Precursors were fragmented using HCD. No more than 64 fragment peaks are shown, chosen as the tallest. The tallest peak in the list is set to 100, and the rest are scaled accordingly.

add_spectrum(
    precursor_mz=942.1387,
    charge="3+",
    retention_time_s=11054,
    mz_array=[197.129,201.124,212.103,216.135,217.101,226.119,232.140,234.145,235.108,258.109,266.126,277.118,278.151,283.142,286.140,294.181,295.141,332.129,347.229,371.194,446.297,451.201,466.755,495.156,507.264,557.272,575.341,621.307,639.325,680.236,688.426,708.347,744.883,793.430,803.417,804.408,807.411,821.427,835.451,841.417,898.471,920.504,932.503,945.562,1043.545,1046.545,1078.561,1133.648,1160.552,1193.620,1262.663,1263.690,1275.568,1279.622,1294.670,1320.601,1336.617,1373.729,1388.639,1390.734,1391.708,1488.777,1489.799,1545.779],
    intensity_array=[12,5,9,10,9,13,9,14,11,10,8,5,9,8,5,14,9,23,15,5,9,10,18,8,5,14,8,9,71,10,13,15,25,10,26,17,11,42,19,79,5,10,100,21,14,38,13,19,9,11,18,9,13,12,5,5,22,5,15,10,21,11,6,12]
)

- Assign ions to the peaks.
  y2 +GR 232.140, y5 +PYF 639.325, y7 +PV 835.451, y8 +P 932.503, y8(2+) 466.755, y9 +N 1046.545, y10 +F 1193.620, y11 +T 1294.670, y12 +P 1391.708, y13 +P 1488.777, y13(2+) 744.883, y14 +G 1545.779, b2 +HQ 266.126, b4 +QL 507.264, b5 +N 621.307, b6 +S 708.347, b7 +L 821.427, b11 1279.622, b12 +G 1336.617, b7-H2O 803.417, b7-NH3 804.408, a7 793.430, int PV 197.129, int SL 201.124, int NP 212.103, int PPV 294.181, int PPTFN 557.272

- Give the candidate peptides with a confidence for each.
  1. HQQLNSLPTMEGPPTFNPPVPYFGR, probability 99%

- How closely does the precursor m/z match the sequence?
  The computed m/z is 942.1340; the error is therefore +5.0 ppm.